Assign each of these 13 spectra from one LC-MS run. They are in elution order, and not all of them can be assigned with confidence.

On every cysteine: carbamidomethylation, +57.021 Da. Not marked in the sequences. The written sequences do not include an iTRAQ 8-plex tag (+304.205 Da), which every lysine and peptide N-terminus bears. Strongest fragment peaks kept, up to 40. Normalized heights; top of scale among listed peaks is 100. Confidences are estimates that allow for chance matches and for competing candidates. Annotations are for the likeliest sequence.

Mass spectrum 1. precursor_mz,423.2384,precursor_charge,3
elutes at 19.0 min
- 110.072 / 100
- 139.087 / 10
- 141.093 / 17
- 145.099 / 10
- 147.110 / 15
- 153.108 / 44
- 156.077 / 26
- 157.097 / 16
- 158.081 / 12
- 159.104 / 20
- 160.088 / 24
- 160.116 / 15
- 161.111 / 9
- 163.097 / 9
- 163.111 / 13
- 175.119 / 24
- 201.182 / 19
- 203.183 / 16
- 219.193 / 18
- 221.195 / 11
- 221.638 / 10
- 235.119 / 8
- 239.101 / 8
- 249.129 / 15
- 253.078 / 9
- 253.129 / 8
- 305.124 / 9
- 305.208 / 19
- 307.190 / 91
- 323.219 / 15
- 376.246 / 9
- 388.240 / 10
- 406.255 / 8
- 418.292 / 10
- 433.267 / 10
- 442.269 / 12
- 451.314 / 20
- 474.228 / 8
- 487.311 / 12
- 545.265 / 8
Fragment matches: no ion series assigned
Shortlist: unassigned
Observed mass: 1266.693 Da

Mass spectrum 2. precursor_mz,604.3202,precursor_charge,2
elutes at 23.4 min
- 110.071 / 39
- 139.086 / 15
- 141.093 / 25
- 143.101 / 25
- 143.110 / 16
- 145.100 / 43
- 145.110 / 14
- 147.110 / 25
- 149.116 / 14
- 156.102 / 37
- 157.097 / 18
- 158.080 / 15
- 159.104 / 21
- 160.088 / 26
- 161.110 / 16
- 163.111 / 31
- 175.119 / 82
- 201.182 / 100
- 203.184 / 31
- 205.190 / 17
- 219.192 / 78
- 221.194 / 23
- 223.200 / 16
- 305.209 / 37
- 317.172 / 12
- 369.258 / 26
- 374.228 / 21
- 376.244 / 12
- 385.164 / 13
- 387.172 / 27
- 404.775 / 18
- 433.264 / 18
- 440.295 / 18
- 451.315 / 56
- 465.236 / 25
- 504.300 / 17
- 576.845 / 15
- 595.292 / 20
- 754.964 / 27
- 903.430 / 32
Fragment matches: no ion series assigned
Shortlist: no confident match
Observed mass: 1206.626 Da

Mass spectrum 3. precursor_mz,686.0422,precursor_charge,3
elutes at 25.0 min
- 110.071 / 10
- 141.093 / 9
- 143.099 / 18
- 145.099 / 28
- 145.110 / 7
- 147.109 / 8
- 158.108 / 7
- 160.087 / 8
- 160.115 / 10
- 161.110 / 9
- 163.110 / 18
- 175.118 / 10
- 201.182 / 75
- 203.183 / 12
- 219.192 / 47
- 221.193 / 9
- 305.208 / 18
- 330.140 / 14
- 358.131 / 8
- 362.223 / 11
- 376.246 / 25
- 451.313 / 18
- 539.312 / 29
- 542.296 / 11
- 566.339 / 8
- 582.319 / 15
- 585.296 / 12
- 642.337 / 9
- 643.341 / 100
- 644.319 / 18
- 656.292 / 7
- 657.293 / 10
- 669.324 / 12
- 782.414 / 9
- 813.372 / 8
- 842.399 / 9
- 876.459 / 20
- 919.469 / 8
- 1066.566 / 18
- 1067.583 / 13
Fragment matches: y1+ +K at 451.313, y2+ +D at 566.339, y4+ +TD at 782.414, b1+ +A at 376.246, b2+ +Y at 539.312, b5+ +GMD at 842.399, tag ion at 305.208
Shortlist:
  AYGMDKTDDK (confidence 0.90)
Backbone bonds with an ion: 6 of 9; Observed mass: 2055.105 Da; Residues whose order the peaks leave open: G3-D5, T7-D8

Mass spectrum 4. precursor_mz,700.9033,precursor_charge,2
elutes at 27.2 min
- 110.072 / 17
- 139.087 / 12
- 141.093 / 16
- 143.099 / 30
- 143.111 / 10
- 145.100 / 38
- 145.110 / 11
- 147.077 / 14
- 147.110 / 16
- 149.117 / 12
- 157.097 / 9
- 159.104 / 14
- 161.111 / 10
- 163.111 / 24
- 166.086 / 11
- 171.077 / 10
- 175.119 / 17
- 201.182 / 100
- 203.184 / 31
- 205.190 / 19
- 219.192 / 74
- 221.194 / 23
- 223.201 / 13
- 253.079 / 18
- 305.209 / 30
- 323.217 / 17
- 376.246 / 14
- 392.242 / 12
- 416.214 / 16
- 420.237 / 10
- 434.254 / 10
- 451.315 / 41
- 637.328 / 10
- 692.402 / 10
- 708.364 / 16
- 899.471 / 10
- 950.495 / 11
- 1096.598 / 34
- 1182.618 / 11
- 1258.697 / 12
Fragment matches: no ion series assigned
Shortlist: unassigned
Observed mass: 1399.792 Da

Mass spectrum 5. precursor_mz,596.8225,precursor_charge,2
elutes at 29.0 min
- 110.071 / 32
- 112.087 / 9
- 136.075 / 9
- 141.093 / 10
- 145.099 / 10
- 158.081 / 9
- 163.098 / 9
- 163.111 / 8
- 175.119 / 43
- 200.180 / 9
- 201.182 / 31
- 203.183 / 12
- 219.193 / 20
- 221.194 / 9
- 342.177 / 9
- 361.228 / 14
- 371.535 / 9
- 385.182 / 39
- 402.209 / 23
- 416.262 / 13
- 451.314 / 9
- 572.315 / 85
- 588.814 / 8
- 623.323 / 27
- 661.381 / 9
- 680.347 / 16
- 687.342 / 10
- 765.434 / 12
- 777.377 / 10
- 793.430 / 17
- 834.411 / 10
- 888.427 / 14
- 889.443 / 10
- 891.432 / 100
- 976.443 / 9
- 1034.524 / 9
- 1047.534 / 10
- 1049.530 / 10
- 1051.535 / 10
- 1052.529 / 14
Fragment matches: no ion series assigned
Shortlist: no peptide assigned
Observed mass: 1191.630 Da

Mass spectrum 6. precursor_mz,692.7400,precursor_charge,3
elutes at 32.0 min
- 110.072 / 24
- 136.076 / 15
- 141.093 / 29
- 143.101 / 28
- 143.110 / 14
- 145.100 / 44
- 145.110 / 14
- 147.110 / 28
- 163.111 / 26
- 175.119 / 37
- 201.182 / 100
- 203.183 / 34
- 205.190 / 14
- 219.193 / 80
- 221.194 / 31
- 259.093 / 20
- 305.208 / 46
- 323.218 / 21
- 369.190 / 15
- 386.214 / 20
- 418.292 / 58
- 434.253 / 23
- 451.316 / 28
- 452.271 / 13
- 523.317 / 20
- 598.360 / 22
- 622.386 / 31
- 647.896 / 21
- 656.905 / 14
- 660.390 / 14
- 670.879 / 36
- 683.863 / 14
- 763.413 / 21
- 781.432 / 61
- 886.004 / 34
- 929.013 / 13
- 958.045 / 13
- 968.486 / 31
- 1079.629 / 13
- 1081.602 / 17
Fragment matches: y1+ +R at 175.119, y3+ +PN at 386.214, y7+ at 781.432, y9++ +KV at 656.905, b1+ +E at 434.253, b4+ +TID at 763.413, b5++ +K at 598.360, b6++ +V at 647.896, y3-NH3+ at 369.190
Shortlist:
  ETIDKVPNALPNR via the M+1 peak (confidence 0.99)
Backbone bonds with an ion: 6 of 12; Observed mass: 2075.198 Da (M+1 peak); Residues whose order the peaks leave open: T2-D4, P7-L10, P11-N12

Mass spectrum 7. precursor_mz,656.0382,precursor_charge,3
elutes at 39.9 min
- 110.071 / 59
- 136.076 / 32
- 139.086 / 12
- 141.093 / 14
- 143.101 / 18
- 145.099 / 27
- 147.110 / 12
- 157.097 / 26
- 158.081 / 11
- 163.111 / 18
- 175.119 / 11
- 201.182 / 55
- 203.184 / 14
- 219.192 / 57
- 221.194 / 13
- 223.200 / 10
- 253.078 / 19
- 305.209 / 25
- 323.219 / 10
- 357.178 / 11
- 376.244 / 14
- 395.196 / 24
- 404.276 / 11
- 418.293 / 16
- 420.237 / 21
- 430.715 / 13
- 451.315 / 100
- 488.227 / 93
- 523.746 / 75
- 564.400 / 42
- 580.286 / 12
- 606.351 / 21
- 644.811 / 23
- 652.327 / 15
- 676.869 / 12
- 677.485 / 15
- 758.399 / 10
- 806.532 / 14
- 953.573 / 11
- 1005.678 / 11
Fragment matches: y1+ +K at 451.315, y2+ +I at 564.400, y3+ +L at 677.485, y4+ +E at 806.532, b1+ +D at 420.237, b3+ +MT at 652.327, b4++ +H at 395.196, b5++ +A at 430.715, b6++ +D at 488.227, b7++ +A at 523.746, b8++ +I at 580.286, b9++ +E at 644.811, immonium H at 110.071
Shortlist:
  DMTHADAIELIK via the M+1 peak (confidence 0.99)
Backbone bonds with an ion: 10 of 11; Observed mass: 1965.093 Da (M+1 peak); Residues whose order the peaks leave open: M2-T3

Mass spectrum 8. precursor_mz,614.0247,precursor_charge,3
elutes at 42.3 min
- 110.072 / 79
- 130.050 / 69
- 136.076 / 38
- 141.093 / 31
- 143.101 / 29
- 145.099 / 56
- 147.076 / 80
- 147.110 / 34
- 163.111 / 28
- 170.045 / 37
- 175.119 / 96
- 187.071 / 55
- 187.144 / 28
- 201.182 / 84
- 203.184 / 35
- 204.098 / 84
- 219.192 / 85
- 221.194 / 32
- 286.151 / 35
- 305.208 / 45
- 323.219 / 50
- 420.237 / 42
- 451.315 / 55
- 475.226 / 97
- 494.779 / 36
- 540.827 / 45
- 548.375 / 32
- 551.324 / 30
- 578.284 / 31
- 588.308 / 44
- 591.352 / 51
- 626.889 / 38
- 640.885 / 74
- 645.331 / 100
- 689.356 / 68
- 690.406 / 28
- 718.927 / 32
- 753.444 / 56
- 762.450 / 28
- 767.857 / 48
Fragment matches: y1+ +Q at 147.076, y2+ +G at 204.098, b1+ +D at 420.237, b4++ +IKD at 540.827, b5++ +T at 591.352, b6++ +V at 640.885, b8++ +VG at 718.927, b9++ +S at 762.450, y1-NH3+ at 130.050, y2-NH3+ at 187.071, b9-H2O++ at 753.444
Shortlist:
  DIKDTVVGSLGQ (confidence 0.99)
Backbone bonds with an ion: 8 of 11; Observed mass: 1839.052 Da; Residues whose order the peaks leave open: I2-D4, V7-G8

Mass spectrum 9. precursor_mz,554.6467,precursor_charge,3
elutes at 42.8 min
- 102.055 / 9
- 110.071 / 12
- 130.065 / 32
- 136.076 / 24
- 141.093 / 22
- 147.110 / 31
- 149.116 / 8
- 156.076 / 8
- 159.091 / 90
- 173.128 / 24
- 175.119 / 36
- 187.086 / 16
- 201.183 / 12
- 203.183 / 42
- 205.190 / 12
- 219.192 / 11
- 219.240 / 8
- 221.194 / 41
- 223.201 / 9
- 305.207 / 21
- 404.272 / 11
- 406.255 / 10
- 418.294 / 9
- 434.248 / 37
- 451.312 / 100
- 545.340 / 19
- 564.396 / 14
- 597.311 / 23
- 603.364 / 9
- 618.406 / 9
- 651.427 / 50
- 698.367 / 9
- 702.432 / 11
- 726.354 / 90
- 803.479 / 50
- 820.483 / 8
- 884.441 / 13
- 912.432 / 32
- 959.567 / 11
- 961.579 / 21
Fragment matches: y1+ +K at 451.312, y2+ +I at 564.396, y3+ +S at 651.427, b1+ +E at 434.248, b2+ +Y at 597.311, b3+ +E at 726.354, b4+ +W at 912.432, a1+ at 406.255, a4+ at 884.441, immonium E at 102.055, immonium Y at 136.076, immonium W at 159.091, tag ion at 305.207
Shortlist:
  EYEWVSIK (confidence 0.99)
Backbone bonds with an ion: 7 of 7; Observed mass: 1660.918 Da; Residues whose order the peaks leave open: none

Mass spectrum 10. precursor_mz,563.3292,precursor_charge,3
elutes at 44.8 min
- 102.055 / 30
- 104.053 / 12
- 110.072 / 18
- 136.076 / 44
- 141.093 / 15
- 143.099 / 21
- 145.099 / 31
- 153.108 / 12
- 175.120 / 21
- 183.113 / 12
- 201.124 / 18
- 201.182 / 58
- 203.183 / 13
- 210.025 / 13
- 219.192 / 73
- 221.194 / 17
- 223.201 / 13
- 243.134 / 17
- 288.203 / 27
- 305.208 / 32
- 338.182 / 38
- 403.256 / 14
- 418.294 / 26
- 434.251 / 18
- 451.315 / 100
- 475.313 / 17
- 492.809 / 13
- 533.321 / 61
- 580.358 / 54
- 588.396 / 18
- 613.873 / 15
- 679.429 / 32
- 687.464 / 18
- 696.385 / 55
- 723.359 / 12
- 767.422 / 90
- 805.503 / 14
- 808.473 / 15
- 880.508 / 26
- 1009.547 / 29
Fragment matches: y1+ +K at 451.315, y2+ +E at 580.358, y3+ +V at 679.429, y4+ +E at 808.473, b1+ +L at 418.294, b2+ +D at 533.321, b3+ +Y at 696.385, b4+ +A at 767.422, b5+ +L at 880.508, b6+ +E at 1009.547, internal-LE at 243.134, immonium E at 102.055, immonium Y at 136.076
Shortlist:
  LDYALEVEK (confidence 0.99)
Backbone bonds with an ion: 8 of 8; Observed mass: 1686.966 Da; Residues whose order the peaks leave open: none

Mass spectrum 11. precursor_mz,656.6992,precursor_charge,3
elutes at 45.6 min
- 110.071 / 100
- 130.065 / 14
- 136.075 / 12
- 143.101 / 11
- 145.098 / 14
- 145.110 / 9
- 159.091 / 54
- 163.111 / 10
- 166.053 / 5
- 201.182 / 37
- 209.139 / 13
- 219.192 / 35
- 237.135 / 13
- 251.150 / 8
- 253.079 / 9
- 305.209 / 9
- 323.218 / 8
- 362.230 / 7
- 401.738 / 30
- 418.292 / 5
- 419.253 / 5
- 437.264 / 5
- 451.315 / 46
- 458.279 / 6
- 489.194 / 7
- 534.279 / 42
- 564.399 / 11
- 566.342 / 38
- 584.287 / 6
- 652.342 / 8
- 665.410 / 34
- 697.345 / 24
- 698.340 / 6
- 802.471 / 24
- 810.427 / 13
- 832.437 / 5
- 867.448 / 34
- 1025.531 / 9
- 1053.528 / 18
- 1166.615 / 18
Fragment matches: y1+ +K at 451.315, y2+ +D at 566.342, y3+ +V at 665.410, y4+ +H at 802.471, y4++ at 401.738, y5++ +L at 458.279, b1+ +G at 362.230, b2+ +G at 419.253, b3+ +N[Deamidated] at 534.279, b4+ +Y at 697.345, b5+ +I at 810.427, b6+ +G at 867.448, b7+ +W at 1053.528, b8+ +L at 1166.615, b9++ +H at 652.342, a7+ at 1025.531, internal-HV-CO at 209.139, internal-HV at 237.135, internal-LH at 251.150, immonium H at 110.071, immonium Y at 136.075, immonium W at 159.091, tag ion at 305.209
Shortlist:
  GGN[Deamidated]YIGWLHVDK (confidence 0.99)
Backbone bonds with an ion: 11 of 11; Observed mass: 1967.076 Da; Residues whose order the peaks leave open: none

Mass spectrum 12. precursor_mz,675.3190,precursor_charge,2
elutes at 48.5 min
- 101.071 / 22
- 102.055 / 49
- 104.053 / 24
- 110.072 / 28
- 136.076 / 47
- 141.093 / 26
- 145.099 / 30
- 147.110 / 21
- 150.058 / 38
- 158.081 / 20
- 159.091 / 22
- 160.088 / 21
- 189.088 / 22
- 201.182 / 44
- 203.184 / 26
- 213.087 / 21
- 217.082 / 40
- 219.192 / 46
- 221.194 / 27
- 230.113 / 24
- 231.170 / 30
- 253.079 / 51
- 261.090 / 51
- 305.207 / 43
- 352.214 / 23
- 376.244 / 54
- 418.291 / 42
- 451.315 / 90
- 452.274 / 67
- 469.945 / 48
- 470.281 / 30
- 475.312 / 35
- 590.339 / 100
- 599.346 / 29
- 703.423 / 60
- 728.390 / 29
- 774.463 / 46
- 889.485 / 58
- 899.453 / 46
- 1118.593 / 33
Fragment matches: y1+ +M at 150.058, b1+ +F at 452.274, b2+ +F at 599.346, b3+ +E at 728.390, b5+ +GN at 899.453, y2-H2O+ at 261.090, immonium E at 102.055, immonium M at 104.053
Shortlist:
  FFEGNATEM (confidence 0.99)
Backbone bonds with an ion: 5 of 8; Observed mass: 1348.623 Da; Residues whose order the peaks leave open: G4-N5, A6-E8

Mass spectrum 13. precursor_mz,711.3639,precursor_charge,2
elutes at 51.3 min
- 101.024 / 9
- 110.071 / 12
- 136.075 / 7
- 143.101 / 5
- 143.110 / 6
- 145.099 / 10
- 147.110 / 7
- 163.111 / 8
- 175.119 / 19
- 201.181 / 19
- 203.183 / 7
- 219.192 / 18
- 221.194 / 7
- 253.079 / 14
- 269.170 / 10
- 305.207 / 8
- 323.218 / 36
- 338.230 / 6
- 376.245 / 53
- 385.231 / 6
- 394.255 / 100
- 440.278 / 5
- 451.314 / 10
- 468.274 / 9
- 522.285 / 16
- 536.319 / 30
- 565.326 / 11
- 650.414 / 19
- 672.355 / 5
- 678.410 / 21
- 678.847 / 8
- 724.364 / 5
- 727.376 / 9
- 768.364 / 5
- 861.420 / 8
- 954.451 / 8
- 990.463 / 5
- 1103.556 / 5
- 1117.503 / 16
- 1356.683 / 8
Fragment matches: y1+ +R at 175.119, y6+ at 768.364, y7+ +W at 954.451, b1+ +Y at 468.274, a1+ at 440.278, immonium Y at 136.075
Shortlist:
  YWFVESMR (confidence 0.60)
  none of these (confidence 0.40)
Observed mass: 1420.713 Da

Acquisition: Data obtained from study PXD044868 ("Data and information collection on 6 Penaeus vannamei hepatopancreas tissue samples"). Sample species: Penaeus vannamei. The sample: material: hepatopancreas; treatment: white spot syndrome virus infection; time: 12 h post infection. The proteins underwent trypsin digestion. What were the spectra measured on? Q Exactive HF.